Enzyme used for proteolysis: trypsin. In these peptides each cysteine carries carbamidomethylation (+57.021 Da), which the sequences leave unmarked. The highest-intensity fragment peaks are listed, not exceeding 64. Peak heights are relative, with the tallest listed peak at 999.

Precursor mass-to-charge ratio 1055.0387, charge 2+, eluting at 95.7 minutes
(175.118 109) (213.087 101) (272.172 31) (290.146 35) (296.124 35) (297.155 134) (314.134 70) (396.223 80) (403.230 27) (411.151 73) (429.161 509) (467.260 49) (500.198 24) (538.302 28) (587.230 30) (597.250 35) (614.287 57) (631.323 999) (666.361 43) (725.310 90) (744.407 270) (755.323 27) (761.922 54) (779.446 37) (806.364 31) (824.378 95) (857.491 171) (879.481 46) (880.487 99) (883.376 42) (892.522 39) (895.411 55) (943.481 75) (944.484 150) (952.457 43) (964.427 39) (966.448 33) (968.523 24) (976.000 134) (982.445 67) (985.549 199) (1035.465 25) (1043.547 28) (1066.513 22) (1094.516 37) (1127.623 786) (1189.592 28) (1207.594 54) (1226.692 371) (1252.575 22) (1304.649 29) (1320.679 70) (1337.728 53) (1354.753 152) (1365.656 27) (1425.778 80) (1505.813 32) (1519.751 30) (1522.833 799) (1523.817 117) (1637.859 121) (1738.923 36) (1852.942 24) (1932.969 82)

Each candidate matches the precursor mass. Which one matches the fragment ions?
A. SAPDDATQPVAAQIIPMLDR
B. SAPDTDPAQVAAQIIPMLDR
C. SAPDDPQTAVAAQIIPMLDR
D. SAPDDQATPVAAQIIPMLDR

Answer: B (SAPDTDPAQVAAQIIPMLDR). How many b and y ions does each candidate match? 15 for A, 22 for B, 15 for C and 15 for D.

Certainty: near certain, 99%
Fragment ions:
m/z 175.118: y1
m/z 213.087: int(PD)
m/z 290.146: y2
m/z 296.124: int(PDT-H2O)
m/z 297.155: int(PAQ)
m/z 314.134: int(PDT)
m/z 396.223: int(PAQV)
m/z 403.230: y3
m/z 429.161: int(PDTD)
m/z 467.260: int(PAQVA)
m/z 587.230: b6
m/z 597.250: int(PDTDPA)
m/z 631.323: y5
m/z 744.407: y6
m/z 755.323: b8
m/z 761.922: y14 2+
m/z 857.491: y7
m/z 883.376: b9
m/z 964.427: b10-H2O
m/z 968.523: y8-NH3
m/z 976.000: y18 2+
m/z 982.445: b10
m/z 985.549: y8
m/z 1035.465: b11-H2O
m/z 1127.623: y10
m/z 1226.692: y11
m/z 1252.575: b13
m/z 1337.728: y12-NH3
m/z 1354.753: y12
m/z 1365.656: b14
m/z 1425.778: y13
m/z 1505.813: y14-NH3
m/z 1522.833: y14
m/z 1637.859: y15
m/z 1738.923: y16
m/z 1932.969: y18-H2O